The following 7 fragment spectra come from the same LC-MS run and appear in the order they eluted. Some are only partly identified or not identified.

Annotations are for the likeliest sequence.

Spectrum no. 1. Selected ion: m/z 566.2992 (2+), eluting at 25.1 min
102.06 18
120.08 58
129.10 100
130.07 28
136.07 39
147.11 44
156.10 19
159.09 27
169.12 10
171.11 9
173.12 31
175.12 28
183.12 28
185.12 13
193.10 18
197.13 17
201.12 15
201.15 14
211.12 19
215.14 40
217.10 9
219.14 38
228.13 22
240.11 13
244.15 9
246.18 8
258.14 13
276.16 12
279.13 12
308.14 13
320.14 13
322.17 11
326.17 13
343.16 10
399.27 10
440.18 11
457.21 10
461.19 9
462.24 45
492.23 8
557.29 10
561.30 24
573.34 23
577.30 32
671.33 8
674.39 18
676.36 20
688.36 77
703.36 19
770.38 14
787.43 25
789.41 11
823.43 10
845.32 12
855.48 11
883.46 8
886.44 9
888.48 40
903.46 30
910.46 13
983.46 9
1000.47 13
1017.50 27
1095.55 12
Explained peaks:
| m/z | ion |
|---|---|
| 276.16 | y2 |
| 462.24 | y3 |
| 561.30 | y4 |
| 674.39 | y5 |
| 789.41 | y6 |
| 903.46 | y7 |
| 1017.50 | y8 |
| 457.21 | b4 |
| 1000.47 | y8-NH3 |
| 440.18 | b4-NH3 |
| 102.06 | immonium E |
| 159.09 | immonium W |
Peptide: LNNDLVWEK picked at isotope +1 0.99
Monoisotopic mass: 1129.5768 Da

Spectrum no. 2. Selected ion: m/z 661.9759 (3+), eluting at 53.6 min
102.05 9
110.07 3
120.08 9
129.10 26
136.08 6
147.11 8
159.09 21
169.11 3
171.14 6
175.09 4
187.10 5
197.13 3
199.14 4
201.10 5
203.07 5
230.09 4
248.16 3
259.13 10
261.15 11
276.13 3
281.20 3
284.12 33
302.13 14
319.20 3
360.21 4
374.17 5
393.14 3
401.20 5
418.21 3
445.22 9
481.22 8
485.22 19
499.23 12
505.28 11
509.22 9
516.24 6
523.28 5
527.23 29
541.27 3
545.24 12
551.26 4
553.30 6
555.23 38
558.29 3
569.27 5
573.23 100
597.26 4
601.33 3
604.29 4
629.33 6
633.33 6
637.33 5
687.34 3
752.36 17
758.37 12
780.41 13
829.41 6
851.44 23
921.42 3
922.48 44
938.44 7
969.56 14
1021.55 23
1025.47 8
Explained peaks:
| m/z | ion |
|---|---|
| 147.11 | y1 |
| 261.15 | y2 |
| 523.28 | y4 |
| 637.33 | y5 |
| 752.36 | y6 |
| 938.44 | y7 |
| 1025.47 | y8 |
| 445.22 | b4 |
| 516.24 | b5 |
| 629.33 | b6 |
| 758.37 | b7 |
| 829.41 | b8 |
| 129.10 | y1-H2O |
| 505.28 | y4-H2O |
| 921.42 | y7-NH3 |
| 601.33 | a6 |
| 374.17 | internal PFE |
| 558.29 | internal PFEAL |
| 687.34 | internal PFEALE |
| 102.05 | immonium E |
| 120.08 | immonium F |
| 136.08 | immonium Y |
| 159.09 | immonium W |
Peptide: APFEALEAESWDNYVNK picked at isotope +1 0.99
Monoisotopic mass: 1981.9058 Da

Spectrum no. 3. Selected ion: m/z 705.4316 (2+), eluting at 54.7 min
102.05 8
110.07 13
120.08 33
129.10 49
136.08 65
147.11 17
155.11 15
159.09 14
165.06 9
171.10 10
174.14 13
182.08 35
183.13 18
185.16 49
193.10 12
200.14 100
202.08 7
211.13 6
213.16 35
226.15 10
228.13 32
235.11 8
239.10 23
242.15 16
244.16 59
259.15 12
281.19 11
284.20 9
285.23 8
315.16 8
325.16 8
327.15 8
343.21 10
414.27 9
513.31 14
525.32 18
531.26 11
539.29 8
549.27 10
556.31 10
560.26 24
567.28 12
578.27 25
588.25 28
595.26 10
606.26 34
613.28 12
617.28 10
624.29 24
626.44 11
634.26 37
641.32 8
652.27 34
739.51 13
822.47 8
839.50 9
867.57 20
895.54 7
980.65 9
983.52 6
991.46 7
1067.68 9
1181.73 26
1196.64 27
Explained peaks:
| m/z | ion |
|---|---|
| 147.11 | y1 |
| 414.27 | y4 |
| 739.51 | y7 |
| 867.57 | y8 |
| 980.65 | y9 |
| 1067.68 | y10 |
| 1181.73 | y11 |
| 228.13 | b2 |
| 325.16 | b3-NH3 |
| 200.14 | a2 |
| 284.20 | internal LVA |
| 315.16 | internal INS |
Peptide: NINSLQILVAVPK picked at isotope +1 0.98
Monoisotopic mass: 1407.8449 Da

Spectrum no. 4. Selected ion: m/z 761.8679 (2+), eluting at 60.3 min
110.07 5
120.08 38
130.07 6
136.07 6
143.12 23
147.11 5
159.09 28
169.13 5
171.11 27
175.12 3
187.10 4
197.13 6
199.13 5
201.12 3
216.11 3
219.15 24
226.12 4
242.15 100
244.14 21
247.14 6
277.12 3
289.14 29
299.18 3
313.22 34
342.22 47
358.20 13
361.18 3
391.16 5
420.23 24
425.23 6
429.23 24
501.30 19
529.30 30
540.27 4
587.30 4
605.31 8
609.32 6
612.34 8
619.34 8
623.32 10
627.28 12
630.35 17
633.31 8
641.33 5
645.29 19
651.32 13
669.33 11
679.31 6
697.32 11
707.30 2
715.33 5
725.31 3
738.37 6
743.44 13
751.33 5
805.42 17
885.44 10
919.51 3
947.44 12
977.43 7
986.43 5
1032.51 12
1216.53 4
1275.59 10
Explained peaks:
| m/z | ion |
|---|---|
| 147.11 | y1 |
| 609.32 | y5 |
| 738.37 | y6 |
| 885.44 | y7 |
| 1032.51 | y8 |
| 1275.59 | y10 |
| 247.14 | b2 |
| 361.18 | b3 |
| 679.31 | y11-NH3++ |
| 219.15 | a2 |
| 120.08 | immonium F |
| 136.07 | immonium Y |
Peptide: FVNEFFEIADYK picked at isotope +1 0.90
Monoisotopic mass: 1520.7187 Da

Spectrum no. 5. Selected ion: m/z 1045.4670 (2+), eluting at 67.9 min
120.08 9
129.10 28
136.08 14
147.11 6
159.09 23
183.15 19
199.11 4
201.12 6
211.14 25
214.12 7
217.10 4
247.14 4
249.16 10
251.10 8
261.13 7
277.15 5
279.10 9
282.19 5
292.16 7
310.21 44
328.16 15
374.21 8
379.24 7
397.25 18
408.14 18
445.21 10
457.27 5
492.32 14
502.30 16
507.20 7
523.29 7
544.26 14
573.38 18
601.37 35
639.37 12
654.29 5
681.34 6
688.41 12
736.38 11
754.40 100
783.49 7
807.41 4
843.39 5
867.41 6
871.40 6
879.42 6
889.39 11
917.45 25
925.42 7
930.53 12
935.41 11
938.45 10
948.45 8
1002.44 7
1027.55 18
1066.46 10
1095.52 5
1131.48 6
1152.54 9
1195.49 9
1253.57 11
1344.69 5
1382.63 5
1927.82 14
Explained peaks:
| m/z | ion |
|---|---|
| 147.11 | y1 |
| 523.29 | y4 |
| 948.45 | y7 |
| 1095.52 | y8 |
| 1152.54 | y9 |
| 1253.57 | y10 |
| 1382.63 | y11 |
| 129.10 | y1-H2O |
| 445.21 | b3-H2O |
| 249.16 | a2 |
| 120.08 | immonium F |
| 136.08 | immonium Y |
| 159.09 | immonium W |
Peptide: YLWDEETGFFYDYNVK picked at isotope +1 0.90
Monoisotopic mass: 2087.9153 Da

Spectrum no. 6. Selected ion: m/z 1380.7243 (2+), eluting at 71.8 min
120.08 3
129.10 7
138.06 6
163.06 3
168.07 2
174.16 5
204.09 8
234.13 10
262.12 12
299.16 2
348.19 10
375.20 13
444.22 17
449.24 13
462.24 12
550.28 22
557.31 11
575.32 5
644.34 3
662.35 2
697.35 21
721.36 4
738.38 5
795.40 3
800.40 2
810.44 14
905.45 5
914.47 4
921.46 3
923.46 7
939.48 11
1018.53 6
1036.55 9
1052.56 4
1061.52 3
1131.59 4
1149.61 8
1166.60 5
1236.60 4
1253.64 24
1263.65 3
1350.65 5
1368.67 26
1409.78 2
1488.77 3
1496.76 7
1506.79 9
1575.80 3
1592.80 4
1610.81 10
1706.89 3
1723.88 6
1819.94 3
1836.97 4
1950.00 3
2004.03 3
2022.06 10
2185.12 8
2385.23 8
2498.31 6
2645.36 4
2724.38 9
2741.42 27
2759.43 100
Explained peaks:
| m/z | ion |
|---|---|
| 348.19 | y3 |
| 449.24 | y4 |
| 550.28 | y5 |
| 697.35 | y6 |
| 810.44 | y7 |
| 939.48 | y8 |
| 1052.56 | y9 |
| 1166.60 | y10 |
| 1253.64 | y11 |
| 1368.67 | y12 |
| 1496.76 | y13 |
| 1610.81 | y14 |
| 1723.88 | y15 |
| 1836.97 | y16 |
| 2022.06 | y18 |
| 2185.12 | y19 |
| 2385.23 | y21 |
| 2498.31 | y22 |
| 2645.36 | y23 |
| 262.12 | b2 |
| 375.20 | b3 |
| 462.24 | b4 |
| 575.32 | b5 |
| 738.38 | b6 |
| 795.40 | b7 |
| 923.46 | b8 |
| 1036.55 | b9 |
| 1506.79 | b13 |
| 1950.00 | b17 |
| 1263.65 | b22++ |
| 129.10 | y1-H2O |
| 921.46 | y8-H2O |
| 1236.60 | y11-NH3 |
| 1350.65 | y12-H2O |
| 1592.80 | y14-H2O |
| 1819.94 | y16-NH3 |
| 2004.03 | y18-H2O |
| 444.22 | b4-H2O |
| 557.31 | b5-H2O |
| 905.45 | b8-H2O |
| 1018.53 | b9-H2O |
| 1488.77 | b13-H2O |
| 2759.43 | parent |
| 120.08 | immonium F |
Peptide: NFLSLYGQLLNKN[Deamidated]SNIELFTTNSK picked at isotope +1 0.90
Monoisotopic mass: 2758.4178 Da

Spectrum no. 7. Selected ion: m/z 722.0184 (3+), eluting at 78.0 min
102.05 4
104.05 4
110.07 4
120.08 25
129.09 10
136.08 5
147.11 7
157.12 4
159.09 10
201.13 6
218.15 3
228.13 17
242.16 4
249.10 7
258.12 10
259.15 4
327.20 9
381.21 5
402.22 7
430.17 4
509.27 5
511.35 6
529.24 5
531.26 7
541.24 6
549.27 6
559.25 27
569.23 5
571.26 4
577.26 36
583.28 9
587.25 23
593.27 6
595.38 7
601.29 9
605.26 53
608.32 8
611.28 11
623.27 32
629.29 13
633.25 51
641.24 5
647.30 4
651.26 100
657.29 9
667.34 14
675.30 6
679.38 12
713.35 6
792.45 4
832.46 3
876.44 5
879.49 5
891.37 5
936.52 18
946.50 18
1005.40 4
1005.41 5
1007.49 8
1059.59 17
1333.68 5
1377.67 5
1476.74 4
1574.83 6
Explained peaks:
| m/z | ion |
|---|---|
| 147.11 | y1 |
| 832.46 | y8 |
| 946.50 | y9 |
| 1059.59 | y10 |
| 891.37 | b8 |
| 104.05 | immonium M |
| 159.09 | immonium W |
Peptide: M[Oxidation]TWVGDANN[Deamidated]VINDMAIAALK 0.25; else M[Oxidation]TWVGDANNVINDMAIAALK picked at isotope +1 0.15; else MTW[Oxidation]VGDANNVINDMAIAALK picked at isotope +1 0.05; else anything else 0.55

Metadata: Proteolysis: trypsin.